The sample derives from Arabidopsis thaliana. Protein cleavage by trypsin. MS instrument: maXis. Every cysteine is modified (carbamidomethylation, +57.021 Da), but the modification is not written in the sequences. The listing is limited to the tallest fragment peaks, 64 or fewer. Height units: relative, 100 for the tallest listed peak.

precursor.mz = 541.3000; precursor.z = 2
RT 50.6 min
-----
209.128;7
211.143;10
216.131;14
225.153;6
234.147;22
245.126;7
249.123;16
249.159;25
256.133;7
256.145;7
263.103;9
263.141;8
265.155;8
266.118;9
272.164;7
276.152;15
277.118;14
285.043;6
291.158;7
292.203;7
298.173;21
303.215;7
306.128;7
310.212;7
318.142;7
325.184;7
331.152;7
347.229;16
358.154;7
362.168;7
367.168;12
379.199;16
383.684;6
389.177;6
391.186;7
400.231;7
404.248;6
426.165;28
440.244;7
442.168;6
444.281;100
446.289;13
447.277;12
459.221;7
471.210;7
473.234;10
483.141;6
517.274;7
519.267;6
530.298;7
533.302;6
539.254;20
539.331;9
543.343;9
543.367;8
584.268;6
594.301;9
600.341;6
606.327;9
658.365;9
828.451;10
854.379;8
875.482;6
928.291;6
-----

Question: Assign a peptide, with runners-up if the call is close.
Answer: LYFDVPLSK
Match probability: 0.99
Competing matches: none

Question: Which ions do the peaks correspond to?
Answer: 216.131 is y2-18, 234.147 is y2, 249.159 is a2, 298.173 is int(PLS), 310.212 is int(VPL), 347.229 is y3, 362.168 is int(FDV), 426.165 is int(YFD), 444.281 is y4, 459.221 is int(FDVP), 539.254 is b4, 543.343 is y5, 658.365 is y6

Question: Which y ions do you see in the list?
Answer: y2, y3, y4, y5 and y6.